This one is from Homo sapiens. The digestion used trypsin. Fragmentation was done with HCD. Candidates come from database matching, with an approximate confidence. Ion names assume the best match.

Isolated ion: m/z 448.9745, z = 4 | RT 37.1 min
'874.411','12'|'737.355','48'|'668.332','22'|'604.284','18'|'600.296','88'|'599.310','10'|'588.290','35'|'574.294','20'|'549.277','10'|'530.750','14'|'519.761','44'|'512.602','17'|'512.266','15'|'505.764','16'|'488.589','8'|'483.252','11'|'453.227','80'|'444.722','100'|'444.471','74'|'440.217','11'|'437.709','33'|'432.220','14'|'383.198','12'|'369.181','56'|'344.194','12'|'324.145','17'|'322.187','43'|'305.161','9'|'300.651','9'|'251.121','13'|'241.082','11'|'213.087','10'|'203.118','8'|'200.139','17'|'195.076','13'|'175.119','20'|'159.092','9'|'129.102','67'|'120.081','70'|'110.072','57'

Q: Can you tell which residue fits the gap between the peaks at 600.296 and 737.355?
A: The gap is 137.059, which matches histidine (H), residue mass 137.059.

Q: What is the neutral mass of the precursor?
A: The neutral mass is 1791.869 Da, from (m/z − 1.00728) × 4.

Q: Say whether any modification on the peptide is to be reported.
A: Negative.

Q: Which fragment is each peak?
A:
| m/z | ion |
|---|---|
| 444.722 | parent-NH3++++ |
| 600.296 | y4+ |
| 453.227 | y3+ |
| 444.471 | parent-H2O++++ |
| 120.081 | imm. F |
| 110.072 | imm. H |
| 369.181 | y5++ |
| 737.355 | y5+ |
| 519.761 | b8-H2O++ |
| 322.187 | y2+ |
| 588.290 | b9-H2O++ |
| 437.709 | y6++ |
| 668.332 | y9++ |
| 175.119 | y1+ |
| 604.284 | y8++ |
| 200.139 | int AK |
| 512.602 | y11+++ isotope |
| 324.145 | int WH |
| 512.266 | y11+++ |
| 530.750 | y7++ |
| 874.411 | y6+ |
| 440.217 | b4-H2O+ |
| 241.082 | b2-H2O+ |
| 599.310 | int KFWH |
| 159.092 | imm. W |
| 305.161 | y2-NH3+ |
| 300.651 | y4++ |
| 488.589 | y10+++ |

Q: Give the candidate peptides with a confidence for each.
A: EEAKKFWHHFMFR
Confidence in the match: 0.99
Not ruled out: -